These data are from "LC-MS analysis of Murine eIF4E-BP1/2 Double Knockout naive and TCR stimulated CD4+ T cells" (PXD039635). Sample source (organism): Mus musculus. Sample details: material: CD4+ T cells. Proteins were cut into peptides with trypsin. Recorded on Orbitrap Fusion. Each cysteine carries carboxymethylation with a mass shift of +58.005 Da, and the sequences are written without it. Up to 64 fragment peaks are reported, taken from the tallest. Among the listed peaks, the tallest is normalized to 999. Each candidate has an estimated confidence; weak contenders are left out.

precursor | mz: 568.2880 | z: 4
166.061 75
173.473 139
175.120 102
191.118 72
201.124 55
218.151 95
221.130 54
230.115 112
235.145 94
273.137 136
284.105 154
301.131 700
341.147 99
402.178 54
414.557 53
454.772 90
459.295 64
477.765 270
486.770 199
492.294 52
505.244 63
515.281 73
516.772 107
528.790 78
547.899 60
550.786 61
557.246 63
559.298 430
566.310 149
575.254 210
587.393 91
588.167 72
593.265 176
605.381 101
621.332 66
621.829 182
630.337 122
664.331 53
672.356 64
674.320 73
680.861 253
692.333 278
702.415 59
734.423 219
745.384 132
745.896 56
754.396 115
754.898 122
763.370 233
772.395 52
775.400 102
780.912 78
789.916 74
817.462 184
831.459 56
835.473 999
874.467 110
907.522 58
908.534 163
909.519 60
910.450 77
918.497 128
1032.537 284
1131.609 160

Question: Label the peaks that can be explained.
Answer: y2 218.151, y5 459.295, y6 587.393, y7 702.415, y8 831.459, y9 918.497, y10 1032.537, y10++ 516.772, y11 1131.609, y11++ 566.310, y12++ 630.337, y13++ 680.861, y14++ 754.396, y15++ 789.916, b5 593.265, b6 692.333, b7 763.370, y2-NH3 201.124, y12-H2O++ 621.332, y12-NH3++ 621.829, y14-H2O++ 745.384, y15-H2O++ 780.912, b5-H2O 575.254, b6-H2O 674.320, y14++ iso1 754.898

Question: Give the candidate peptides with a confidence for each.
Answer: KTCTTVAFTQVNSEDKGALAK, probability 99%

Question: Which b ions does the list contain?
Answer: b5, b6 and b7.

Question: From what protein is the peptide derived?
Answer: Large ribosomal subunit protein eL8 (Rpl7a, P12970), residues 197 to 217.